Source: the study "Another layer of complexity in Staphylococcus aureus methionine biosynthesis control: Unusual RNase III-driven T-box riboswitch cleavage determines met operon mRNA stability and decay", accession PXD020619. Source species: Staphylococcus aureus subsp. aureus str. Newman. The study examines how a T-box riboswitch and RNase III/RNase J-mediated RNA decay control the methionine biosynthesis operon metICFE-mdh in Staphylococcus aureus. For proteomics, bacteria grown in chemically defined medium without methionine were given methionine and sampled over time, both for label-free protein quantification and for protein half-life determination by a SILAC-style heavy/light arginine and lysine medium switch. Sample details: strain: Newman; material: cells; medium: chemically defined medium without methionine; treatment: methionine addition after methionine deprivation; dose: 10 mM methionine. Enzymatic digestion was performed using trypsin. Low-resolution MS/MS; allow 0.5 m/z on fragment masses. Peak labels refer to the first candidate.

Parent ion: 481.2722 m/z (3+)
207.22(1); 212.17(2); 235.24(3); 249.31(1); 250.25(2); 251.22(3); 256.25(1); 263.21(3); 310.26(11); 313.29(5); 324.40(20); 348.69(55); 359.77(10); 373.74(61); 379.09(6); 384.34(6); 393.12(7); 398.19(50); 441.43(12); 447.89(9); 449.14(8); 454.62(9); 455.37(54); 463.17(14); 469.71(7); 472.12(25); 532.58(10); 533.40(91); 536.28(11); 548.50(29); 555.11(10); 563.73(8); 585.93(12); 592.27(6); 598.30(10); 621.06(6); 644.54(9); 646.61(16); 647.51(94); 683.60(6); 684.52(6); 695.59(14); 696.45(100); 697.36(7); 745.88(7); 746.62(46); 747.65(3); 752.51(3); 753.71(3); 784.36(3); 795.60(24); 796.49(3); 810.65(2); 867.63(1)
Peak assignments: 256.25 -> y2, 313.29 -> y3, 533.40 -> y5, 696.45 -> y6, 795.60 -> y7, 398.19 -> y7++, 447.89 -> y8++, 548.50 -> b6, 647.51 -> b7, 324.40 -> b7++, 746.62 -> b8, 373.74 -> b8++, 455.37 -> b9++, 644.54 -> b13++, 263.21 -> b3-H2O, 697.36 -> y6 13C, 747.65 -> b8 13C, 796.49 -> y7 13C
Shortlist:
1) SGK[+8.0142]VPAVVYGYGTK[+8.0142] | 0.99
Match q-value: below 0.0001 | Taxon: Staphylococcus aureus | Stretches of unproven order: S1-A6, G10-Y11